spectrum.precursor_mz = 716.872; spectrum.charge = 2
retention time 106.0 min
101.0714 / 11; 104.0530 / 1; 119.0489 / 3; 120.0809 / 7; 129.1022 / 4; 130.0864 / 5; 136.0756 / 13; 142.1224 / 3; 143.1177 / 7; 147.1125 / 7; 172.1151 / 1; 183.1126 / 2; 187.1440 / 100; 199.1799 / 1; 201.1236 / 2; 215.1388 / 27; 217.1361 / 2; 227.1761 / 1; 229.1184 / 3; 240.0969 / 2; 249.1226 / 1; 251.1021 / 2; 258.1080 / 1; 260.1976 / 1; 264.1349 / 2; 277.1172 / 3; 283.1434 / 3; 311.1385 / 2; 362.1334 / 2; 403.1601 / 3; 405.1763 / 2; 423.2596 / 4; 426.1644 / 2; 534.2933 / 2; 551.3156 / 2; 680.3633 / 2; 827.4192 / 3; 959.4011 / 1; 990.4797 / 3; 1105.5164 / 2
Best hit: TLLDYFEQYIK
Match confidence: confident, 99%
Share of listed intensity explained: 88%; Bond coverage: 9 of 10; Protein match: Lon protease (lon, A0A0B6ALU0); Position in protein: 131-141; Species: Priestia megaterium; Neutral mass: 1431.729 Da; Order not shown by the fragments: T1-L2
Interpreted peaks:
  101.0714 imm(Q)
  120.0809 imm(F)
  129.1022 y1-H2O+
  130.0864 y1-NH3+
  136.0756 imm(Y)
  147.1125 y1+
  187.1440 a2+
  199.1799 LL-CO internal
  201.1236 LD-CO internal
  215.1388 b2+
  227.1761 LL internal
  229.1184 LD internal
  240.0969 EQ-H2O internal
  249.1226 FE-CO internal
  258.1080 EQ internal
  260.1976 y2+
  277.1172 FE internal
  283.1434 YF-CO internal
  311.1385 YF internal
  405.1763 FEQ internal
  423.2596 y3+
  426.1644 DYF internal
  534.2933 y4-NH3+
  551.3156 y4+
  680.3633 y5+
  827.4192 y6+
  990.4797 y7+
  1105.5164 y8+

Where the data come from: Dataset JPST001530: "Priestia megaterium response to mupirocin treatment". The sample was prepared from Priestia megaterium NBRC 15308 = ATCC 14581. Recorded for this sample: strain: NBRC 15308 (ATCC 14581). Proteins were subjected to digestion with trypsin. Tandem mass spectra were obtained on Q Exactive.